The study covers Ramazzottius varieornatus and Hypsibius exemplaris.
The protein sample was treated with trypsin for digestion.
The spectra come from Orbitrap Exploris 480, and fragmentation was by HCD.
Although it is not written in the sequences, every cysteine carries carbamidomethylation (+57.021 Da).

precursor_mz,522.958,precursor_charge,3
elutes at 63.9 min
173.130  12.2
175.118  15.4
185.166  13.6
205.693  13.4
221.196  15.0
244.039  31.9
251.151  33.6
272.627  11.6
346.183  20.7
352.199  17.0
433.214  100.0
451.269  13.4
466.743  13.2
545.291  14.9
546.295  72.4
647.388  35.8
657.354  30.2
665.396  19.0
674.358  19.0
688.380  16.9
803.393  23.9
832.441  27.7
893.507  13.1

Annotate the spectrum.
y1 at 175.118 | y3 at 346.183 | y4 at 433.214 | y5 at 546.295 | y6 at 674.358 | y7 at 803.393 | b2 at 251.151 | b3 at 352.199 | b4 at 451.269 | b6 at 665.396 | b8 at 893.507 | b6-H2O at 647.388

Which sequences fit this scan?
LHTVITVEQLSGNR - very high

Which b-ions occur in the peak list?
b2, b3, b4, b6 and b8.

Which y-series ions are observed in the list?
y1, y3, y4, y5, y6 and y7.

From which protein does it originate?
long-chain-fatty-acid--CoA ligase (BV898_04608, A0A1W0X1M9, Hypsibius exemplaris), residues 198 to 211.